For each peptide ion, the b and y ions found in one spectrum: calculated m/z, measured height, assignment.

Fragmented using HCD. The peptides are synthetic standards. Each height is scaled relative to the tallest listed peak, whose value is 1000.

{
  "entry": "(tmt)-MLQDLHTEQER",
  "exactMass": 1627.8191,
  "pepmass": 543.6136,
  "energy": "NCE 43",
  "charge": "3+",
  "peak_mz": [175.119, 304.162, 361.211, 400.188, 432.220, 474.295, 484.265, 561.263, 602.353, 662.310, 717.380, 799.369, 830.464, 912.453, 1027.480],
  "y": [490, 50, 500, 110, 180, 390, 30, 170, 180, 560, 1000, 150, 90, 30, 20],
  "annotation": ["y1", "y2", "b1", "y6 2+", "y3", "b2", "b6 2+", "y4", "b3", "y5", "b4", "y6", "b5", "y7", "y8"]
}

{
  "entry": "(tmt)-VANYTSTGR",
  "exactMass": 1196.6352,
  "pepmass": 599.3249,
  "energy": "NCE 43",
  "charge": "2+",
  "peak_mz": [175.119, 232.140, 329.239, 333.188, 400.276, 420.220, 514.319, 521.268, 677.382, 684.331, 778.430, 798.374, 865.462, 869.411],
  "y": [620, 160, 630, 130, 340, 160, 1000, 190, 460, 120, 210, 150, 140, 530],
  "annotation": ["y1", "y2", "b1", "y3", "b2", "y4", "b3", "y5", "b4", "y6", "b5", "y7", "b6", "y8"]
}

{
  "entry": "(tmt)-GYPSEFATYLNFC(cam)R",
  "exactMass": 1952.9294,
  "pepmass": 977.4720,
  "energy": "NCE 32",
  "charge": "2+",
  "peak_mz": [175.119, 287.192, 335.150, 450.255, 482.218, 547.308, 596.261, 634.340, 709.345, 763.382, 872.408, 910.451, 973.456, 981.488],
  "y": [310, 1000, 80, 760, 80, 20, 100, 100, 90, 400, 90, 150, 90, 150],
  "annotation": ["y1", "b1", "y2", "b2", "y3", "b3", "y4", "b4", "y5", "b5", "y6", "b6", "y7", "b7"]
}

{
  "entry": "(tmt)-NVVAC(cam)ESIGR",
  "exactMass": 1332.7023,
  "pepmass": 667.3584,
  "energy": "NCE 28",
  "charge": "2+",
  "peak_mz": [175.119, 232.140, 344.213, 345.224, 432.257, 443.282, 495.755, 542.350, 561.299, 613.387, 721.330, 773.418, 792.367, 891.435, 902.460, 989.492, 990.504, 1102.576, 1159.598],
  "y": [490, 130, 790, 120, 1000, 1000, 60, 680, 130, 430, 230, 200, 570, 820, 700, 350, 560, 170, 210],
  "annotation": ["y1", "y2", "b1", "y3", "y4", "b2", "y9 2+", "b3", "y5", "b4", "y6", "b5", "y7", "y8", "b6", "b7", "y9", "b8", "b9"]
}

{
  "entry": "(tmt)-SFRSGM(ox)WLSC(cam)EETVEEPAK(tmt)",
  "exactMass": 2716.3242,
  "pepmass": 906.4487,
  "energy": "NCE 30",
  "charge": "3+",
  "peak_mz": [272.686, 310.690, 317.202, 376.276, 447.313, 544.366, 549.274, 605.816, 649.332, 673.408, 729.347, 793.868, 802.451, 858.390, 901.519, 908.913, 958.448, 1002.567, 1022.969, 1087.490, 1097.540, 1131.609, 1210.624, 1260.652, 1507.715],
  "y": [130, 20, 30, 260, 90, 1000, 20, 80, 30, 270, 50, 120, 480, 180, 220, 310, 220, 190, 250, 340, 30, 90, 30, 50, 40],
  "annotation": ["y3 2+", "b3 2+", "b1", "y1", "y2", "y3", "b7 2+", "b8 2+", "b9 2+", "y4", "b10 2+", "b11 2+", "y5", "b12 2+", "y6", "b13 2+", "b14 2+", "y7", "b15 2+", "b16 2+", "b7", "y8", "b8", "y9", "y11"]
}

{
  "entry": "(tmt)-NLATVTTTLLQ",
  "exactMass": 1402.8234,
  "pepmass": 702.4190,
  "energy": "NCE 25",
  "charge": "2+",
  "peak_mz": [147.076, 260.160, 373.245, 474.292, 528.334, 629.382, 728.450, 829.498, 930.546, 1031.593, 1144.677, 1257.762],
  "y": [829, 1000, 57, 29, 57, 143, 314, 171, 114, 314, 514, 400],
  "annotation": ["y1", "y2", "y3", "y4", "b3", "b4", "b5", "b6", "b7", "b8", "b9", "b10"]
}

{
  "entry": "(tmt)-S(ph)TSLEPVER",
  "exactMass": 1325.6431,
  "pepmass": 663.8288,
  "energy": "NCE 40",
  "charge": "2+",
  "peak_mz": [175.119, 304.162, 397.169, 403.230, 500.283, 585.248, 629.325, 698.332, 742.409, 827.375, 829.441, 930.489, 1023.496],
  "y": [990, 90, 110, 20, 1000, 30, 90, 30, 60, 160, 90, 110, 20],
  "annotation": ["y1", "y2", "b1", "y3", "y4", "b3", "y5", "b4", "y6", "b5", "y7", "y8", "b7"]
}

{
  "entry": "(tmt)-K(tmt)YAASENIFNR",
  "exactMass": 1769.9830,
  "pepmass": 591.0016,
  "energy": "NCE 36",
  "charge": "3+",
  "peak_mz": [175.119, 289.162, 294.218, 375.749, 411.268, 436.230, 446.786, 490.302, 549.314, 554.824, 587.428, 611.845, 663.357, 668.387, 741.922, 792.400, 798.943, 879.432, 892.566, 950.469, 1021.506, 1108.640, 1184.569, 1222.683],
  "y": [270, 30, 80, 140, 220, 70, 150, 130, 60, 340, 40, 1000, 150, 270, 40, 70, 130, 170, 30, 200, 140, 30, 200, 60],
  "annotation": ["y1", "y2", "b1 2+", "b2 2+", "b3 2+", "y3", "b4 2+", "b5 2+", "y4", "b6 2+", "b1", "b7 2+", "y5", "b8 2+", "b9 2+", "y6", "b10 2+", "y7", "b4", "y8", "y9", "b6", "y10", "b7"]
}

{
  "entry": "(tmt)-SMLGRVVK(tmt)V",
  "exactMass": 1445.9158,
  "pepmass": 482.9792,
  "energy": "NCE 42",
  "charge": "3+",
  "peak_mz": [118.086, 317.202, 387.728, 415.295, 437.263, 443.805, 448.243, 475.344, 486.797, 500.347, 561.327, 565.868, 574.413, 618.348, 673.481, 886.604, 972.586],
  "y": [30, 340, 460, 20, 50, 50, 730, 1000, 70, 60, 440, 100, 650, 280, 270, 20, 50],
  "annotation": ["y1", "b1", "b5 2+", "y5 2+", "b6 2+", "y6 2+", "b2", "y2", "b7 2+", "y7 2+", "b3", "y8 2+", "y3", "b4", "y4", "y6", "b7"]
}

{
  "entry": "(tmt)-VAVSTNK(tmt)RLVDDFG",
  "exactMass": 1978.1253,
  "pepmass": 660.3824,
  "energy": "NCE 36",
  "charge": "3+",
  "peak_mz": [223.108, 329.239, 400.276, 499.344, 579.866, 589.840, 687.424, 740.901, 790.436, 801.467, 825.954, 879.020],
  "y": [400, 1000, 800, 700, 400, 100, 300, 200, 200, 900, 1000, 100],
  "annotation": ["y2", "b1", "b2", "b3", "b7 2+", "y8 2+", "b5", "y11 2+", "y12 2+", "b6", "y13 2+", "b12 2+"]
}

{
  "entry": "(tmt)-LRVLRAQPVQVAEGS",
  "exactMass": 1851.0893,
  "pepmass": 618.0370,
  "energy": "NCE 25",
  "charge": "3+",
  "peak_mz": [106.050, 163.071, 292.114, 363.151, 462.219, 533.856, 631.917, 695.946, 745.480, 780.999, 845.520, 874.031],
  "y": [224, 483, 190, 103, 34, 69, 103, 241, 517, 1000, 931, 259],
  "annotation": ["y1", "y2", "y3", "y4", "y5", "b7 2+", "b9 2+", "b10 2+", "b11 2+", "b12 2+", "b13 2+", "b14 2+"]
}

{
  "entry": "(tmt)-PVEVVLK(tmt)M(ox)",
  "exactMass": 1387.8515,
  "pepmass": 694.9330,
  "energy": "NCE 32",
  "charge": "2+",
  "peak_mz": [166.053, 426.291, 523.311, 555.334, 612.410, 636.395, 654.402, 735.464, 753.471, 834.532, 866.555, 963.575, 1062.643],
  "y": [50, 210, 90, 370, 1000, 120, 330, 110, 340, 130, 260, 110, 60],
  "annotation": ["y1", "b2", "y2", "b3", "b7 2+", "y3", "b4", "y4", "b5", "y5", "b6", "y6", "y7"]
}

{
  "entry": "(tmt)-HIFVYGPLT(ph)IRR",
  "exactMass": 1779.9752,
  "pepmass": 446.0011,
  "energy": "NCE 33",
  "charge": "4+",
  "peak_mz": [166.114, 175.119, 184.118, 222.656, 240.660, 314.194, 331.220, 363.729, 367.229, 444.304, 473.771, 480.313, 528.273, 577.808, 627.382, 726.450],
  "y": [20, 130, 50, 100, 90, 240, 20, 60, 1000, 20, 40, 840, 30, 10, 340, 90],
  "annotation": ["y2 2+", "y1", "b1 2+", "y3 2+", "b2 2+", "b3 2+", "y2", "b4 2+", "b1", "y3", "b6 2+", "b2", "y8 2+", "y9 2+", "b3", "b4"]
}